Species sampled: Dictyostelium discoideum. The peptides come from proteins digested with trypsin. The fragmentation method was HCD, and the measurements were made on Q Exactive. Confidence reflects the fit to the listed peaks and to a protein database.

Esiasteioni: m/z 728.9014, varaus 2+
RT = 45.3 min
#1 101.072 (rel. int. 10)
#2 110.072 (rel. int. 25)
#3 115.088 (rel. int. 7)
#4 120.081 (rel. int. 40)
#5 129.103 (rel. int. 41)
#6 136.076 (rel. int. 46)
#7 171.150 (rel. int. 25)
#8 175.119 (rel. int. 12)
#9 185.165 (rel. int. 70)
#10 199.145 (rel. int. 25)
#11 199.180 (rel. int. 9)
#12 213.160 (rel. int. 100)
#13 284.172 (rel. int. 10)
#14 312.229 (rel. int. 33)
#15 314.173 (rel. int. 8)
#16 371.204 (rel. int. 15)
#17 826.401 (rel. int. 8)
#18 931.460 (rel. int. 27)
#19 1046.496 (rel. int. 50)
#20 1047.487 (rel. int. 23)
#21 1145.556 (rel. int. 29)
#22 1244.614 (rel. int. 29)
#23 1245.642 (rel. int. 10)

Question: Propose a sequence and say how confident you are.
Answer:
1. LVVVDGFNLESHK: 99%

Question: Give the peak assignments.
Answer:
m/z 284.17: y2
m/z 371.20: y3
m/z 931.46: y8
m/z 1046.50: y9
m/z 1145.56: y10
m/z 1244.61: y11
m/z 213.16: b2
m/z 312.23: b3
m/z 129.10: y1-H2O
m/z 185.17: a2
m/z 171.15: internal-VV-CO
m/z 199.15: internal-VV
m/z 314.17: internal-VVD
m/z 110.07: imm. H
m/z 120.08: imm. F

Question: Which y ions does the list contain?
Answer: y2, y3, y8, y9, y10 and y11.